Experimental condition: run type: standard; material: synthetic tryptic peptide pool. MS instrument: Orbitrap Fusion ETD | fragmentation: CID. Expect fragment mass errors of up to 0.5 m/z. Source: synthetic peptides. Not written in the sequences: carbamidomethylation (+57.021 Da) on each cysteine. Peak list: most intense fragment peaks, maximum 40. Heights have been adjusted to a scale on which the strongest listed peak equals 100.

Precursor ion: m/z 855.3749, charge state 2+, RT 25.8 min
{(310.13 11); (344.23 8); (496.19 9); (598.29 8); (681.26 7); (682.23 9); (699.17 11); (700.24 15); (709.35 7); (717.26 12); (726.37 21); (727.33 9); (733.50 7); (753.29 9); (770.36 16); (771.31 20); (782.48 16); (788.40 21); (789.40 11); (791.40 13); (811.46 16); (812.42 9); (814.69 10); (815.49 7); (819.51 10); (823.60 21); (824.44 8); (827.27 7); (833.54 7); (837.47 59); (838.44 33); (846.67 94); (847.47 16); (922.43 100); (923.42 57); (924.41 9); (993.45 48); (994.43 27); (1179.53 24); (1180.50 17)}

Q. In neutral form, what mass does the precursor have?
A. 1708.735 Da, found by subtracting 1.00728 from the m/z and multiplying the difference by 2.

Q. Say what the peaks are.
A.
  598.29 y4
  726.37 y5 +Q
  922.43 y7 +PV
  993.45 y8 +A
  1179.53 y10 +GE
  791.40 y14 2+
  717.26 b7
  788.40 b8 +A
  709.35 y5-NH3
  782.48 y14-H2O 2+
  699.17 b7-H2O
  700.24 b7-NH3
  770.36 b8-H2O
  771.31 b8-NH3
  846.67 parent-H2O 2+
  727.33 y5 isotope
  789.40 b8 isotope
  923.42 y7 isotope
  994.43 y8 isotope
  1180.50 y10 isotope

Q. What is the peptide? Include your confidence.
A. {"QDASEGEAPVQM[Oxidation]EFR": 0.99}